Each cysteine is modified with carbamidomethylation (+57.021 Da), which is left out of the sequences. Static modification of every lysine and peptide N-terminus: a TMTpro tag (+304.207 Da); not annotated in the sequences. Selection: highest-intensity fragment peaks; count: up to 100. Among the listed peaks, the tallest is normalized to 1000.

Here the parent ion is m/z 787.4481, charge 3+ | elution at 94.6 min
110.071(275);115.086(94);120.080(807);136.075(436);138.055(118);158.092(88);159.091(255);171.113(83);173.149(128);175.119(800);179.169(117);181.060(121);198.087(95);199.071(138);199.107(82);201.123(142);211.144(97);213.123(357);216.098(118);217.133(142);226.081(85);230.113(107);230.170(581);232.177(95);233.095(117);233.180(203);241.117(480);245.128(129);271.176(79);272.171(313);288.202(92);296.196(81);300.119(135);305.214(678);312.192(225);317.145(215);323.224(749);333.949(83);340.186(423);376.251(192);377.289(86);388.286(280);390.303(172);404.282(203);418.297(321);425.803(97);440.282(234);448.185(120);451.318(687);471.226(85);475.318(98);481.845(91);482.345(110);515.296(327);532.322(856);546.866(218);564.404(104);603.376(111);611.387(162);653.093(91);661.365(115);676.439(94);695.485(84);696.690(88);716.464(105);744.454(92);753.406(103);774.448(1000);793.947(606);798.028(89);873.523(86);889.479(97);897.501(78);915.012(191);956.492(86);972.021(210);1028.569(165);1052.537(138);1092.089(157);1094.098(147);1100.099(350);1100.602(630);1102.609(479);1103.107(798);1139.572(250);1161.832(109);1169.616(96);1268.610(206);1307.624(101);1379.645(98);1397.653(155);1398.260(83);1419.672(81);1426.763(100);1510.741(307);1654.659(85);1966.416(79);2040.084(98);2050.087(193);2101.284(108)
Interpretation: LKLEESYDLEPFLR
Assignment confidence: high
Other possibilities: none found
PTMs: only the fixed ones
Chemical formula: C97[13C]14H176N20[15N]4O31
Cleavages seen: 12 of 13
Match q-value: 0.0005
From protein: Serpin B8 (SERPINB8, P50452)
Position in protein: 271-284
Precursor neutral mass: 2359.322 Da
Peaks accounted for:
ion	m/z
imm F	120.08
imm Y	136.08
y1-NH3	158.09
y1	175.12
y2-NH3	271.18
y2	288.20
whole tag	305.21
internal LEP	340.19
a1	390.30
b1	418.30
b2 2+	425.80
b3 2+	482.35
y4-NH3	515.30
y4	532.32
b4 2+	546.87
b5 2+	611.39
y5	661.37
y6	774.45
b8 2+	793.95
y7	889.48
b10 2+	915.01
y13 2+	972.02
y8	1052.54
y9	1139.57
y10	1268.61
y11-H2O	1379.65
y11	1397.65
y12	1510.74

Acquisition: The sample was taken from Homo sapiens. The proteins had been digested by trypsin. The spectra come from Orbitrap Exploris 480, and fragmentation was by HCD.